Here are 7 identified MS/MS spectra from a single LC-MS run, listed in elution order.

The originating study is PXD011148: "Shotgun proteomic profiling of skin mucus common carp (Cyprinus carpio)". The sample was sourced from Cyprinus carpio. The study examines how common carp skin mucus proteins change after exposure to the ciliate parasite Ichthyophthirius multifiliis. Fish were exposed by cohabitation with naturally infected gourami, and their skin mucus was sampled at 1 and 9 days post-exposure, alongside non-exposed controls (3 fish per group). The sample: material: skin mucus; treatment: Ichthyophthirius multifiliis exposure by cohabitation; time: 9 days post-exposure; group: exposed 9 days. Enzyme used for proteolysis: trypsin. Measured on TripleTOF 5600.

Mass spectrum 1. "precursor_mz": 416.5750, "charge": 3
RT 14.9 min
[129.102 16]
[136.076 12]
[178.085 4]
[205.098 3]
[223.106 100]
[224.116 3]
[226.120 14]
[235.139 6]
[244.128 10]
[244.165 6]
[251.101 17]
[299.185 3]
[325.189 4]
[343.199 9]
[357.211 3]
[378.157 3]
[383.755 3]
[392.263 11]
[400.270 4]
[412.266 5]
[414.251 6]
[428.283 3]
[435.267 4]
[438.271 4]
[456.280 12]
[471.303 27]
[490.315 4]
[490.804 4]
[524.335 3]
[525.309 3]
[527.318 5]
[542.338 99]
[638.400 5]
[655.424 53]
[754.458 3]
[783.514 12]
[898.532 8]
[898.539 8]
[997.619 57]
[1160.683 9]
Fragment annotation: 223.11 -> a2 | 542.34 -> y5 | 997.62 -> y9 | 655.42 -> y6 | 471.30 -> y4 | 251.10 -> b2 | 129.10 -> y1-H2O | 456.28 -> internal-VDKI | 783.51 -> y7 | 136.08 -> imm Y | 392.26 -> y7++ | 244.13 -> internal-DK | 343.20 -> internal-VDK | 1160.68 -> y10 | 898.54 -> y8 | 244.17 -> y2 | 638.40 -> y6-NH3 | 412.27 -> internal-IAAR | 400.27 -> y3 | 490.32 -> y9-H2O++ | 490.80 -> y9-NH3++ | 357.21 -> internal-DKI | 299.19 -> internal-AAR | 525.31 -> y5-NH3 | 383.76 -> y7-NH3++
Assignment: SYVDKIAARPK
Posterior probability: 0.99
Monoisotopic mass: 1246.7034 Da
Bonds covered: 9 of 10
Measured neutral mass: 1246.703 Da

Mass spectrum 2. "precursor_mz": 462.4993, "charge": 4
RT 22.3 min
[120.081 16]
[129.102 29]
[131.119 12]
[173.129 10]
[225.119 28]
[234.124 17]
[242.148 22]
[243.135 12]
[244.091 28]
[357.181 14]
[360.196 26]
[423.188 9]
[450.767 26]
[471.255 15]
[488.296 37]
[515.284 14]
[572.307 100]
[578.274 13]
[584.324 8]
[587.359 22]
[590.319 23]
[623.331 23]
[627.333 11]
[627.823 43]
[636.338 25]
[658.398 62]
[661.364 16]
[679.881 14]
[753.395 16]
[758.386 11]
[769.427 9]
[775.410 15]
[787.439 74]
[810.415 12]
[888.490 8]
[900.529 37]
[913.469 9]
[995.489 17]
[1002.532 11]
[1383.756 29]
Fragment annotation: 572.31 -> y6-H2O | 129.10 -> y1-H2O | 590.32 -> y6 | 623.33 -> y12++ | 753.40 -> y14++ | 120.08 -> imm F | 661.36 -> y7 | 775.41 -> y8 | 471.26 -> b9-H2O++ | 679.88 -> y13++ | 515.28 -> y5-H2O | 810.42 -> y15++ | 1002.53 -> y10 | 758.39 -> b15++ | 584.32 -> b6-H2O | 888.49 -> y9
Assignment: AGVNFIDKNLNAGNSGKK
Posterior probability: 0.99
Monoisotopic mass: 1845.9697 Da
Bonds covered: 10 of 17
Measured neutral mass: 1845.968 Da

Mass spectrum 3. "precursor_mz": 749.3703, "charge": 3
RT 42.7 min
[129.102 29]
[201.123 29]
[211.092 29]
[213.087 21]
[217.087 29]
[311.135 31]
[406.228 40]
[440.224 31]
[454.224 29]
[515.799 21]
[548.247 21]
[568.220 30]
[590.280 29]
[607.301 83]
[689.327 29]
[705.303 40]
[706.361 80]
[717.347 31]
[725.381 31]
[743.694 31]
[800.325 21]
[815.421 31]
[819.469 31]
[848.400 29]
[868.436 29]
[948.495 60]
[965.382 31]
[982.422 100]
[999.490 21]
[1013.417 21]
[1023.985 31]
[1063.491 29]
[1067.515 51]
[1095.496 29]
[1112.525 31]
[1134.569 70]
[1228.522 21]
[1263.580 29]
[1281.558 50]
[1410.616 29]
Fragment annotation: 982.42 -> b8-NH3 | 607.30 -> y6 | 706.36 -> y7 | 1134.57 -> y11 | 948.50 -> y9 | 1281.56 -> b11-NH3 | 406.23 -> y4 | 705.30 -> b12-H2O++ | 311.14 -> b3-NH3 | 743.69 -> parent-NH3+++ | 819.47 -> y8 | 1023.99 -> y18++ | 1112.53 -> b9 | 129.10 -> y1-H2O | 590.28 -> y6-NH3 | 1095.50 -> b9-NH3 | 1410.62 -> b12-NH3 | 548.25 -> b9-NH3++
Assignment: QAQQEREELADEIVNSTTGK
Posterior probability: 0.90
Monoisotopic mass: 2245.0822 Da
Bonds covered: 7 of 19
Measured neutral mass: 2245.089 Da

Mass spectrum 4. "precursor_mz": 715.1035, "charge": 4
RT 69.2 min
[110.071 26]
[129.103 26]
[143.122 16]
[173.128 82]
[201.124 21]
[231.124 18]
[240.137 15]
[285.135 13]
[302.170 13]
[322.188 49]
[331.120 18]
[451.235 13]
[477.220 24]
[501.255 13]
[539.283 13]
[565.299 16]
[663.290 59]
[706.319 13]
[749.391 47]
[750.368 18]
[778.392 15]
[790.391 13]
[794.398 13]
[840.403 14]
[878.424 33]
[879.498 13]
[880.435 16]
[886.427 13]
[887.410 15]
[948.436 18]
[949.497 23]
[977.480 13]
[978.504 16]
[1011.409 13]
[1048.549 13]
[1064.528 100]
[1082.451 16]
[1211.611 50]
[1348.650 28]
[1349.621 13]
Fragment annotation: 1064.53 -> y9 | 173.13 -> a2 | 1211.61 -> y10 | 322.19 -> y2 | 749.39 -> y6 | 878.42 -> y7 | 1348.65 -> y11 | 110.07 -> imm H | 201.12 -> b2 | 451.24 -> y3 | 285.14 -> internal-HF | 302.17 -> b3 | 886.43 -> y22+++
Assignment: SLTNDWEDHLAVKHFSVEGQLEFR
Posterior probability: 0.90
Monoisotopic mass: 2856.3831 Da
Bonds covered: 9 of 23
Measured neutral mass: 2856.385 Da

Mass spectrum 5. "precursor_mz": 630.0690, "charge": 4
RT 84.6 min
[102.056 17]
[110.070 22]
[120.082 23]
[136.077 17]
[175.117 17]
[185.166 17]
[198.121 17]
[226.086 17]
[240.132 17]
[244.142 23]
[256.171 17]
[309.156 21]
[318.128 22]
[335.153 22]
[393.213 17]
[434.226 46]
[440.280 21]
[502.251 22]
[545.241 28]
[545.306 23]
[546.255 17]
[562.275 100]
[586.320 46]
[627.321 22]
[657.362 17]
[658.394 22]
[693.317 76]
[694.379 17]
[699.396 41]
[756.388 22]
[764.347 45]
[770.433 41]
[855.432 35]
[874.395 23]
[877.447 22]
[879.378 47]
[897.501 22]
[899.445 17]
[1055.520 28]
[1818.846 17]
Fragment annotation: 562.28 -> y4 | 693.32 -> y5 | 879.38 -> y7 | 434.23 -> y3 | 586.32 -> b6 | 764.35 -> y6 | 699.40 -> b7 | 770.43 -> b8 | 545.24 -> y4-NH3 | 874.40 -> y14++ | 318.13 -> y2-NH3 | 335.15 -> y2 | 877.45 -> b16++ | 175.12 -> y1 | 1818.85 -> y15
Assignment: GASKEILAEVERNLQDAMQVC(cam)R
Posterior probability: 0.90
Monoisotopic mass: 2516.2475 Da
Bonds covered: 10 of 21
Measured neutral mass: 2516.247 Da

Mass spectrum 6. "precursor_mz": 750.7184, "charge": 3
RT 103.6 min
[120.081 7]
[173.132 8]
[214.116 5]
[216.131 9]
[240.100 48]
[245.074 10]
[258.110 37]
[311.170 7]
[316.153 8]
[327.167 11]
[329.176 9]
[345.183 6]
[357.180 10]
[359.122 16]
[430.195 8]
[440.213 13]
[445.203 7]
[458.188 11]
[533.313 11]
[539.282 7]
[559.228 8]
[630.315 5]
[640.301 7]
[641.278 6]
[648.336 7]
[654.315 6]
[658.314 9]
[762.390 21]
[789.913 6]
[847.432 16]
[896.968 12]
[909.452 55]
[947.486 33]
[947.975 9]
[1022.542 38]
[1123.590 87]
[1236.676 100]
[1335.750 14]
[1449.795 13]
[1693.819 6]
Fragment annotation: 1236.68 -> y10 | 1123.59 -> y9 | 909.45 -> y7 | 240.10 -> b3-H2O | 1022.54 -> y8 | 258.11 -> b3 | 947.49 -> y16++ | 762.39 -> y6 | 359.12 -> internal-DEN | 847.43 -> y14++ | 1335.75 -> y11 | 440.21 -> b5-H2O | 1449.80 -> y12 | 896.97 -> y15++ | 458.19 -> internal-VDEN | 533.31 -> y4 | 245.07 -> internal-DE | 357.18 -> b4 | 120.08 -> imm F | 539.28 -> b6-H2O | 654.32 -> b7-H2O | 789.91 -> y13++ | 214.12 -> internal-NV
Assignment: (ac)-ASGVTVDENVLTIFNDMKVR
Posterior probability: 0.99
Monoisotopic mass: 2249.1362 Da
Bonds covered: 13 of 19
Measured neutral mass: 2249.133 Da

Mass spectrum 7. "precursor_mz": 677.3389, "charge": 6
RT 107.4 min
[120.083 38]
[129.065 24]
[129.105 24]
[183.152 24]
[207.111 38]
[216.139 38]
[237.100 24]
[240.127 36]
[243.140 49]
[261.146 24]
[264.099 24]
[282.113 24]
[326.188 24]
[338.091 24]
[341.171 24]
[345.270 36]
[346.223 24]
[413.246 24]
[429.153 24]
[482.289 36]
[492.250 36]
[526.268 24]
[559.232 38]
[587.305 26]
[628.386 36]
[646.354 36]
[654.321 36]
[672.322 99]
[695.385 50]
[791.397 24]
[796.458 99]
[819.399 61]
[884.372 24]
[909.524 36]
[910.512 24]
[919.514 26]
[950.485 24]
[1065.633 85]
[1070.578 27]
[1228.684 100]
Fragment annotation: 1228.68 -> y11 | 796.46 -> y7 | 672.32 -> b6 | 1065.63 -> y10 | 819.40 -> b7 | 695.39 -> y6 | 120.08 -> imm F | 559.23 -> b5 | 482.29 -> y4 | 654.32 -> b6-H2O | 909.52 -> y8 | 526.27 -> internal-FSKY | 791.40 -> a7
Assignment: (ac)-SDEGKLFVGGLSFDTTEQSLEDAFSKYGVITNVHVAR
Posterior probability: 0.90
Monoisotopic mass: 4057.9909 Da
Bonds covered: 9 of 36
Measured neutral mass: 4057.990 Da